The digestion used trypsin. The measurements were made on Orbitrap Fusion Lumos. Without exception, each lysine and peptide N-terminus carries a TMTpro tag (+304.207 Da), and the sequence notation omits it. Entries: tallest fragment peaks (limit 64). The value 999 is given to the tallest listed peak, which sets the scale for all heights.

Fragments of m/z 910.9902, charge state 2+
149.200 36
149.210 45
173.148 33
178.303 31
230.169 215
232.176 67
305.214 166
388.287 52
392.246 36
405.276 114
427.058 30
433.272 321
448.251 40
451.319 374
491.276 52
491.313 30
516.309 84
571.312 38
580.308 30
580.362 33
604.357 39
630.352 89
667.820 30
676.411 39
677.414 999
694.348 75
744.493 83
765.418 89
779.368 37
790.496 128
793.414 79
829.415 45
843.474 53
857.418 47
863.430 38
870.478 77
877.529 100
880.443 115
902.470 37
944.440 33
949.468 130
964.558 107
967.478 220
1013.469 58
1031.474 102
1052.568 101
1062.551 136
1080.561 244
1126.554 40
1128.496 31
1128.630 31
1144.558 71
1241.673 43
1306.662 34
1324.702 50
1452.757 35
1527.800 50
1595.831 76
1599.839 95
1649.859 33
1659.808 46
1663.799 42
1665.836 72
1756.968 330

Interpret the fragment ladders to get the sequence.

At charge 2+, a precursor m/z of 910.9902 gives a neutral mass of 1819.966 Da.

y series, C-terminal end first, starting from the mass of water plus a proton (19.018):
y1 451.319: +432.301 = K(+304.21)
y2 580.362: +129.043 = E
y3 677.414: +97.052 = P
y4 790.496: +113.082 = L/I
y5 877.529: +87.033 = S
y6 964.558: +87.029 = S
y8 1241.673: +277.115 = a gap, perhaps N + Y
From the last y ion to the intact peptide (MH+): 579.30 = a gap, perhaps M(+15.99) + Q, after taking off the terminal +304.21

Reading the b ions from the N-terminus, with a proton (1.007) as the start:
b1 433.272: +432.265 = Q with the terminal +304.21
b2 580.308: +147.036 = M(+15.99)
b3 694.348: +114.040 = N
b4 857.418: +163.070 = Y
b5 944.440: +87.022 = S
b6 1031.474: +87.034 = S
b7 1144.558: +113.084 = L/I
Subtracting water and the last b ion from MH+: 658.40 = a stretch of undetermined residues

The spectrum is assigned to QM(ox)NYSSLPEK, calculated mass 1819.964 Da. The masses do not tell L from I, so that choice is not read from the ladders.

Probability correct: 99%
Fragment matches: intact tag (305.214), a(1) (405.276), b(1) (433.272), y(1) (451.319), b(2)-CH4SO (516.309), b(2) (580.308), y(2) (580.362), b(3)-CH4SO (630.352), y(3) (677.414), b(3) (694.348), y(4) (790.496), b(4)-CH4SO (793.414), a(4) (829.415), b(4) (857.418), y(5) (877.529), b(5)-CH4SO (880.443), p-NH3 2+ (902.470), b(5) (944.440), y(6) (964.558), b(6)-CH4SO (967.478), b(6)-H2O (1013.469), b(6) (1031.474), b(7)-CH4SO (1080.561), b(7)-H2O (1126.554), b(7) (1144.558), y(8) (1241.673), b(9)-CH4SO (1306.662), y(9)-CH4SO (1324.702)